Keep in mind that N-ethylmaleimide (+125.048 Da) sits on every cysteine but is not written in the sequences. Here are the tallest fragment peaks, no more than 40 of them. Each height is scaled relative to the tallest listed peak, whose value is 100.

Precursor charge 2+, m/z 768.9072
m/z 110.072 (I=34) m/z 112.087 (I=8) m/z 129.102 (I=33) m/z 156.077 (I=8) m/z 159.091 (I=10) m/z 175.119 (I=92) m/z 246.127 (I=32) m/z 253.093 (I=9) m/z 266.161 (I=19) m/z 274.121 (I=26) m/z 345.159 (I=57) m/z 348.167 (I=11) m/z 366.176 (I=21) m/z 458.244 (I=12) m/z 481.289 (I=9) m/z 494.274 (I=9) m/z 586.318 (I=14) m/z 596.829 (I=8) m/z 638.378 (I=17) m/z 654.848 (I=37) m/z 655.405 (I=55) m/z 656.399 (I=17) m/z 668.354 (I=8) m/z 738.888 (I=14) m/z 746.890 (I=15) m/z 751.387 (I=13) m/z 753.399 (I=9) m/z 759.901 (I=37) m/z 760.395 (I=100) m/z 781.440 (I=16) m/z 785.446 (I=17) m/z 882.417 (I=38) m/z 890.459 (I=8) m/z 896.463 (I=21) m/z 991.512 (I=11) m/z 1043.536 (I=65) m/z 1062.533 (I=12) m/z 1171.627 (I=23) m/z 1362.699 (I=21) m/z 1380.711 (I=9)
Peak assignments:
110.072	H immonium
112.087	R-NH3 immonium
175.119	y1
253.093	int. DH
266.161	int. HK
348.167	b3-H2O
366.176	b3
494.274	b4
586.318	y9++
654.848	y10++
668.354	y5
759.901	precursor-H2O++
760.395	precursor-NH3++
781.440	y6
896.463	y7
1043.536	y8
1171.627	y9
1362.699	b11
Top candidate: LDHKFDLMYAKR - 0.99
Formula: C70H109N19O18S | Matched intensity: 56% | Bond coverage: 7 of 11 | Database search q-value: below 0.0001 | Order not shown by the fragments: L1-D2, M8-K11

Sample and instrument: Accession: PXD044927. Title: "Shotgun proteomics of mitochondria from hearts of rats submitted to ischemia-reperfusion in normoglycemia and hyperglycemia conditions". This one is from Rattus norvegicus. Sample details: material: cardiac mitochondria; treatment: ex vivo ischemia-reperfusion; medium: hyperglycemic Krebs-Henseleit buffer. The protein sample was treated with trypsin for digestion. Acquired on Q Exactive HF.